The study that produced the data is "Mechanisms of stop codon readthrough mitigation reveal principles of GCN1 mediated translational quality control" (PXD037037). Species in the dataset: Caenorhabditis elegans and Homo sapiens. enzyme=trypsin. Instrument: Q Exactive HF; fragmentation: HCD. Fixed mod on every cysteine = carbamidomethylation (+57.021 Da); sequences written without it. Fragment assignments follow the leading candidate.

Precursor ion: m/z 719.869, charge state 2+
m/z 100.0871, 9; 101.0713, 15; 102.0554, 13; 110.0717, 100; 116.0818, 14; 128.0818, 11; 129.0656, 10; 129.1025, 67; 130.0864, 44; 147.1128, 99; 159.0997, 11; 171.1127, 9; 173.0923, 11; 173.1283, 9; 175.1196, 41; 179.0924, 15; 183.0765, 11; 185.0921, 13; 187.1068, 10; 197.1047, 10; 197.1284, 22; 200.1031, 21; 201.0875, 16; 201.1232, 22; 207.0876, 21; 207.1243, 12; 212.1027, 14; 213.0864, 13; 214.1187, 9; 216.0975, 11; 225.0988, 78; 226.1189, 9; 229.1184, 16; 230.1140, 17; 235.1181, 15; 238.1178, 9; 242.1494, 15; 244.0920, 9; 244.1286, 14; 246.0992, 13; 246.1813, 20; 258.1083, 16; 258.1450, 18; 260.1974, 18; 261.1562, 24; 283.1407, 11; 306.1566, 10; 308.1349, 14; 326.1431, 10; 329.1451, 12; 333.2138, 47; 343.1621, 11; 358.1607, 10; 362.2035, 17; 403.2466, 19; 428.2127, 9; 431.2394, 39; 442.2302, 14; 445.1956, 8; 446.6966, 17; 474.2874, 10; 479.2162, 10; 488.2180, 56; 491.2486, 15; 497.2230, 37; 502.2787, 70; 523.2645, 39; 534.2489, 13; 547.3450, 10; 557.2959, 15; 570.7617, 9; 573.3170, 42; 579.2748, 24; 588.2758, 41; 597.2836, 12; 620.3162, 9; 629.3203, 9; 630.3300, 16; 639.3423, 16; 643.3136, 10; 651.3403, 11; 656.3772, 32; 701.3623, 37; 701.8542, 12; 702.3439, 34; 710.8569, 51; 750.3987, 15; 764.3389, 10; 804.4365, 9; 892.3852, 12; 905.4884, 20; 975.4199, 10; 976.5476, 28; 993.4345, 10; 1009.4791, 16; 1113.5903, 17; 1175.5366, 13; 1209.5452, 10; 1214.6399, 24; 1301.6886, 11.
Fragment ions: 147.1128 = y1 | 246.1813 = y2 | 333.2138 = y3 | 547.3450 = y5 | 804.4365 = y7 | 905.4884 = y8 | 976.5476 = y9 | 1113.5903 = y10 | 557.2959 = y10++ | 1214.6399 = y11 | 1301.6886 = y12 | 651.3403 = y12++ | 225.0988 = b2 | 326.1431 = b3 | 534.2489 = b5 | 764.3389 = b7 | 892.3852 = b8 | 446.6966 = b8++ | 993.4345 = b9 | 497.2230 = b9++ | 597.2836 = b11++ | 129.1025 = y1-H2O | 130.0864 = y1-NH3 | 207.0876 = b2-H2O | 308.1349 = b3-H2O | 445.1956 = b4-H2O | 975.4199 = b9-H2O | 488.2180 = b9-H2O++ | 1175.5366 = b11-H2O | 588.2758 = b11-H2O++ | 197.1047 = a2 | 710.8569 = precursor-H2O++ | 173.0923 = internal AT | 173.1283 = internal IS-CO | 187.1068 = internal SV | 201.1232 = internal IS | 212.1027 = internal QT-H2O | 230.1140 = internal QT | 258.1083 = internal EQ | 101.0713 = immonium Q | 102.0554 = immonium E | 110.0717 = immonium H
Potential peptides:
- HSTHATEQTISVK - high, 99%
Calculated monoisotopic mass: 1437.7212 Da
Intensity explained: 52%
Bond coverage: 12 of 12
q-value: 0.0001
Protein: Protein F37C4.5 (CELE_ZK1055.6, H2KZM0)
Residues: 456-468